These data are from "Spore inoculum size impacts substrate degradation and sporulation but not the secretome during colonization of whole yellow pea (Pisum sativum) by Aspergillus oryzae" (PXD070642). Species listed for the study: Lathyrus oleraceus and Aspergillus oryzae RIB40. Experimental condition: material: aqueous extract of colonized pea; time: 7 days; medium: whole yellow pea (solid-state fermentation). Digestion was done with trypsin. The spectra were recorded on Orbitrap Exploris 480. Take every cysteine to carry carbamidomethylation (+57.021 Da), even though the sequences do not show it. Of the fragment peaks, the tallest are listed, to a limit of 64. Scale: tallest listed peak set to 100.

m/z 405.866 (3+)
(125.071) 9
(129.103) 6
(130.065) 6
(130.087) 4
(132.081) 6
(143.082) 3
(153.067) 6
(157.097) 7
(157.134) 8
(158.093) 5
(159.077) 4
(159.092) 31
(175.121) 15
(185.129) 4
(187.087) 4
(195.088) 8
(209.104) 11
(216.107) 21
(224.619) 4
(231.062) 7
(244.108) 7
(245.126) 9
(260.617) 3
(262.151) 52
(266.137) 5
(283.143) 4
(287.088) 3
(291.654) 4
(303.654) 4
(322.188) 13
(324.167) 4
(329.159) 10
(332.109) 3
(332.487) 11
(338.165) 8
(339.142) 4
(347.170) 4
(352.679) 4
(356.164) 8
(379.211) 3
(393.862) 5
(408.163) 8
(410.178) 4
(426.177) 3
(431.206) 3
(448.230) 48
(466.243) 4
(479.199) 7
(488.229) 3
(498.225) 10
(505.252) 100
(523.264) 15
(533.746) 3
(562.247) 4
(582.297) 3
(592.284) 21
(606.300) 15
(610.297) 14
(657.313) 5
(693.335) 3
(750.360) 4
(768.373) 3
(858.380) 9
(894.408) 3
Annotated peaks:
175.121  y1
262.151  y2
448.230  y3
224.619  y3²⁺
505.252  y4
606.300  y5
303.654  y5²⁺
693.335  y6
347.170  y6²⁺
750.360  y7
894.408  y9
185.129  b2
322.188  b3
379.211  b4
466.243  b5
523.264  b6
610.297  b7
768.373  b9
158.093  y1-NH3
245.126  y2-NH3
431.206  y3-NH3
216.107  y3-NH3²⁺
488.229  y4-NH3
338.165  y6-H2O²⁺
592.284  b7-H2O
157.134  a2
582.297  a7
159.077  int. TG
195.088  int. HG
209.104  int. AH
244.108  int. GW
339.142  int. HGSG
159.092  imm. W
Rank 1: IAHGSGSTGWSR - 0.99
Modified residues: none
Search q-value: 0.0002
From protein: DNA, SC009 (AO090009000086, Q2UV18)
Location: 353-364